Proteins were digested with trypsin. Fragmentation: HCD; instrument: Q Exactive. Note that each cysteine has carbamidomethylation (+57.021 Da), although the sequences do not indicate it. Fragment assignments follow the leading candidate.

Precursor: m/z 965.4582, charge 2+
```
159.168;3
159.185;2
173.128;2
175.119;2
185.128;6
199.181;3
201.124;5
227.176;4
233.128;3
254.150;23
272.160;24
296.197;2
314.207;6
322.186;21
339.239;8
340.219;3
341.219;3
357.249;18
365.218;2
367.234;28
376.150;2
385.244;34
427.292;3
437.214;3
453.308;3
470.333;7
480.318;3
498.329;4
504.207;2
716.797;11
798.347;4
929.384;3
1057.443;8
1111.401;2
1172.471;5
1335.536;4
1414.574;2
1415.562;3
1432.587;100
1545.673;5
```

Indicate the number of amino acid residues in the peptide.
The peptide has 16 residues.

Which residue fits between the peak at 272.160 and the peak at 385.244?
The two peaks differ by 113.084; this matches leucine or isoleucine (L/I), residue mass 113.084.

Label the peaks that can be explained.
175.119 (y1 +R), 322.186 (y2 +F), 437.214 (y3 +D), 798.347 (y6 +TME), 929.384 (y7 +M), 1057.443 (y8 +Q), 1172.471 (y9 +D), 1335.536 (y10 +Y), 1432.587 (y11 +P), 716.797 (y11 2+), 1545.673 (y12 +I), 185.128 (b2 +IA), 272.160 (b3 +S), 385.244 (b4 +L), 498.329 (b5 +I), 1414.574 (y11-H2O), 1415.562 (y11-NH3), 254.150 (b3-H2O), 367.234 (b4-H2O), 480.318 (b5-H2O), 357.249 (a4), 470.333 (a5), 173.128 (internal SL-CO), 199.181 (internal LI-CO), 201.124 (internal SL), 227.176 (internal LI), 296.197 (internal SLI-H2O), 314.207 (internal SLI), 376.150 (internal PYD), 504.207 (internal PYDQ)

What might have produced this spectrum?
1. IASLIPYDQMTMEDFR (prob. 0.99)

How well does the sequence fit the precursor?
Referenced to the computed m/z of 965.4579, the error is +0.3 ppm.

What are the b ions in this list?
b2, b3, b4 and b5.